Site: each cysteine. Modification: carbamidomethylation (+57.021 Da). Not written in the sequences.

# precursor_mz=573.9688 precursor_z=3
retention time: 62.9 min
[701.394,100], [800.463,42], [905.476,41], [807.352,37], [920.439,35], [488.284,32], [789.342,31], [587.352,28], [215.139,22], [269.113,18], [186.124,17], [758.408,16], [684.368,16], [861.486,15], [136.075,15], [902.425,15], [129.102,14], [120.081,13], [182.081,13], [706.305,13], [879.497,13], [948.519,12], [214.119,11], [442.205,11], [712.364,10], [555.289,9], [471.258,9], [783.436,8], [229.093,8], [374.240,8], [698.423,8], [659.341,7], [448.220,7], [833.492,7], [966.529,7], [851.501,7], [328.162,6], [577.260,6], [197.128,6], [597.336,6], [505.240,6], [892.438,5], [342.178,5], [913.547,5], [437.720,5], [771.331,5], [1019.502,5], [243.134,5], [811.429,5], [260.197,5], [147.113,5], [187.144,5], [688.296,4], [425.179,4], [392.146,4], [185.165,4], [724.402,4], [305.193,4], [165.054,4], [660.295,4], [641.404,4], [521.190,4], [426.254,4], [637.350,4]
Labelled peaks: 147.113 = y(1) +K, 260.197 = y(2) +I, 374.240 = y(3) +N, 488.284 = y(4) +N, 587.352 = y(5) +V, 701.394 = y(6) +N, 800.463 = y(7) +V, 913.547 = y(8) +L, 186.124 = b(2) +GK, 448.220 = b(4) +FD, 577.260 = b(5) +E, 706.305 = b(6) +E, 807.352 = b(7) +T, 920.439 = b(8) +L, 1019.502 = b(9) +V, 129.102 = y(1)-H2O, 471.258 = y(4)-NH3, 684.368 = y(6)-NH3, 783.436 = y(7)-NH3, 688.296 = b(6)-H2O, 789.342 = b(7)-H2O, 902.425 = b(8)-H2O, 892.438 = a(8), 187.144 = int(TL-CO), 197.128 = int(TL-H2O), 214.119 = int(VN), 215.139 = int(TL), 229.093 = int(NN), 328.162 = int(NVN), 342.178 = int(NNI), 392.146 = int(FDE), 442.205 = int(NVNN), 521.190 = int(FDEE), 120.081 = immonium F
Candidates:
1) GKFDEETLVNVNNIK - 99%
Calculated mass: 1718.8839 Da
Error: +0.4 ppm
Explained intensity: 67%
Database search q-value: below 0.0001
Species: Pisum sativum
Precursor neutral mass: 1718.885 Da
Residues the ladder does not order: G1-K2, F3-D4

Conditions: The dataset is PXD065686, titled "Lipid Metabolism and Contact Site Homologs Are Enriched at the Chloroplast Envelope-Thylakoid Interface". Species: Lathyrus oleraceus. Recorded for this sample: material: chloroplast membrane fraction; extract: sucrose gradient membrane fraction, in-gel tryptic digest. Digest: trypsin. The mass spectrometer used for acquisition was Orbitrap Eclipse.